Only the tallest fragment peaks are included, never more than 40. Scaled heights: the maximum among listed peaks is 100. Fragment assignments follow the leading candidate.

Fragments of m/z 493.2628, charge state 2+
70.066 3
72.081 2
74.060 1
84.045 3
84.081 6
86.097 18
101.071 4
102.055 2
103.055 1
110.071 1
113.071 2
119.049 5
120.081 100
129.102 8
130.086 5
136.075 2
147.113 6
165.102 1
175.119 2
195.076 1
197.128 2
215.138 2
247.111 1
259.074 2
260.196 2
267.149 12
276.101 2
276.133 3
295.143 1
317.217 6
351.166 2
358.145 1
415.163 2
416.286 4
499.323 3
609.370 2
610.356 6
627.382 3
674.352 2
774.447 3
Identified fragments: 147.113 (y1 +K), 260.196 (y2 +L), 317.217 (y3 +G), 416.286 (y4 +V), 295.143 (b2 +FF), 129.102 (y1-H2O), 130.086 (y1-NH3), 499.323 (y5-CH4SO), 627.382 (y6-CH4SO), 674.352 (y6-NH3), 774.447 (y7-CH4SO), 267.149 (a2), 247.111 (M[Oxidation]V internal), 276.101 (QM[Oxidation] internal), 276.133 (FQ internal), 72.081 (V immonium), 84.045 (Q-NH3 immonium), 84.081 (K-NH3 immonium), 86.097 (L/I immonium), 101.071 (Q immonium), 120.081 (F immonium)
Assignment: FFQM[Oxidation]VGLK
Reliability: 99%
Other contenders: -
Modifications: oxidation on M4
Elemental formula: C47H72N10O11S
Matched intensity: 82%
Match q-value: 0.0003
Protein match: Parvalbumin alpha (Pvalb, P32848)
Neutral mass: 984.511 Da
Stretches of unproven order: Q3-M4

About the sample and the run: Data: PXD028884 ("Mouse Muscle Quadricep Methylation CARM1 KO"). Taxonomy: Mus musculus. Conditions of this sample: material: quadriceps muscle; genotype: CARM1 muscle knockout; extract: monomethyl arginine immunoaffinity enrichment. Proteins were cut into peptides with trypsin. The mass spectrometer used was Q Exactive HF, with HCD as the fragmentation method.